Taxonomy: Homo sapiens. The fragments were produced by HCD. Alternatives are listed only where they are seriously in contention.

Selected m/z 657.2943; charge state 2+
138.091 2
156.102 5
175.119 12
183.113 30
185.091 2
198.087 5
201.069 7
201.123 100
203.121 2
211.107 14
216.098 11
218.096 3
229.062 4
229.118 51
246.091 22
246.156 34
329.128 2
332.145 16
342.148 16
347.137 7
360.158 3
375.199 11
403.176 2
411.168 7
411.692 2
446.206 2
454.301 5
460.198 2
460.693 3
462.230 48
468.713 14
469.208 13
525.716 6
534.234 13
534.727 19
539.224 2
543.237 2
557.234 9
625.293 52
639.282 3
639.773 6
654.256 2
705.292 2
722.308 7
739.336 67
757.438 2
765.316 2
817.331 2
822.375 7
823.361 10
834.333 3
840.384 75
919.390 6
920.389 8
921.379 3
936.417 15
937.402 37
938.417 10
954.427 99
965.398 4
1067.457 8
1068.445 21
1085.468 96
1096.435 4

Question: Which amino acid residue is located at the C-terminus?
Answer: R, that is, arginine.

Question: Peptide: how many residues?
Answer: 11 amino acid residues.

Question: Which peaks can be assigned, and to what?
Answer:
a2 201.12
y8 954.43
y9 1085.47
y7 840.38
y6 739.34
y5 625.29
b2 229.12
y4 462.23
y8-NH3 937.40
y2 246.16
internal MN 246.09
y9-NH3++ 534.73
b3-H2O 342.15
y8-H2O 936.42
b2-H2O 211.11
y8-H2O++ 468.71
y8-NH3++ 469.21
y9-H2O++ 534.23
y1 175.12
internal NT 216.10
y3 375.20
y7-NH3 823.36
b5-H2O 557.23
y9-H2O 1067.46
y6-NH3 722.31
internal MNT 347.14
y7-H2O 822.38
internal NT-H2O 198.09
internal MN-CO 218.10
b8-H2O 921.38
b3 360.16
y9++ 543.24
internal MNT-H2O 329.13
y7-H2O++ 411.69
internal VMNT 446.21

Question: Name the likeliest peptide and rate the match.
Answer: EVMNTNYSEAR
Probability correct: 0.99
Competing matches: none found